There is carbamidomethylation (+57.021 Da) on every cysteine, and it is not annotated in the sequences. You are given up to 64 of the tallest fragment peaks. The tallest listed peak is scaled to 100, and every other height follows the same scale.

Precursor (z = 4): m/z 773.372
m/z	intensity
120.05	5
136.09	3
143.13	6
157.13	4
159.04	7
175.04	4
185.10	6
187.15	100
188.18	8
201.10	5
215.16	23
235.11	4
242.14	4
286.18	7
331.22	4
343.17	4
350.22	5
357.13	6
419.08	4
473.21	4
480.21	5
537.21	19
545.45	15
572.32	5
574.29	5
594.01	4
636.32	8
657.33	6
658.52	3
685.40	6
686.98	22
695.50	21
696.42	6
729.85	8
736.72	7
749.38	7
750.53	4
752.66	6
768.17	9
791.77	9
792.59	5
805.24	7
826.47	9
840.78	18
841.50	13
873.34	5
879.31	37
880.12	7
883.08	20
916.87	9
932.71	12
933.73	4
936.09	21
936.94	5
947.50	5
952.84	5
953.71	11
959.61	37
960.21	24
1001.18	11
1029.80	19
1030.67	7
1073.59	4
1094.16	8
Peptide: TIAGLDFADEGHVLFDGQDMTGTPAAERR
Confidence in the match: 0.99
Molecular formula: C132H204N38O46S; Intensity explained: 63%; Bond coverage: 17 of 28; Precursor neutral mass: 3089.459 Da
Assigned peaks: 175.04 y1, 331.22 y2, 350.22 y6(2+), 695.50 y13(2+), 826.47 y15(2+), 883.08 y16(2+), 932.71 y17(2+), 1001.18 y18(2+), 1029.80 y19(2+), 686.98 y19(3+), 1094.16 y20(2+), 729.85 y20(3+), 768.17 y21(3+), 791.77 y22(3+), 840.78 y23(3+), 879.31 y24(3+), 916.87 y25(3+), 936.09 y26(3+), 959.61 y27(3+), 215.16 b2, 286.18 b3, 343.17 b4, 187.15 a2, 545.45 y10(2+) or y15-H2O(3+), 120.05 immonium F

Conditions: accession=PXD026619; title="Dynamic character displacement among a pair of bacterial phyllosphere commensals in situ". The study covers Rhizobium sp. Leaf68 and Sphingomonas sp. Leaf257. Digestion: trypsin. Mass spectrometer: Orbitrap Fusion. Fragmentation method: HCD. Low-resolution MS/MS; allow 0.5 m/z on fragment masses.